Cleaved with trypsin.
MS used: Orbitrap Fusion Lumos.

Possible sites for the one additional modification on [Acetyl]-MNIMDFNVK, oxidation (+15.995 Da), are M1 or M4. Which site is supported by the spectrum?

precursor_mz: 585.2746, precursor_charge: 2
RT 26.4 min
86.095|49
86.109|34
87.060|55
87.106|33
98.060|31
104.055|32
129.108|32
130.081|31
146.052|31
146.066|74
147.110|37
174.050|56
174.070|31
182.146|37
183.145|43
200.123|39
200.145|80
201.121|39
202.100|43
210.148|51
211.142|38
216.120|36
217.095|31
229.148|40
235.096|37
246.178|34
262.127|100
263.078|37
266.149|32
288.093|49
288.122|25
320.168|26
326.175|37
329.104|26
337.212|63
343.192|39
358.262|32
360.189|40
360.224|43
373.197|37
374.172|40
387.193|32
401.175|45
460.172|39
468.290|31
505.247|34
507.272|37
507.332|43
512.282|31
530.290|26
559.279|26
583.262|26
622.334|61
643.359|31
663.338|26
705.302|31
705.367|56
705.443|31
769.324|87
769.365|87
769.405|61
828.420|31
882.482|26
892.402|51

Ion(s) b1 at 174.050, b2 at 288.093 and y6 at 769.365: match for M4, no match for M1. Site = M4; peptide = [Acetyl]-MNIM[Oxidation]DFNVK.

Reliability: 0.99
Marked peaks:
86.095 → imm L/I
104.055 → imm M
130.081 → y1-NH3
146.066 → a1
147.110 → y1
174.050 → b1
229.148 → y2-NH3
246.178 → y2
288.093 → b2
343.192 → y3-NH3
360.224 → y3
373.197 → a3
401.175 → b3
507.272 → y4
622.334 → y5
769.365 → y6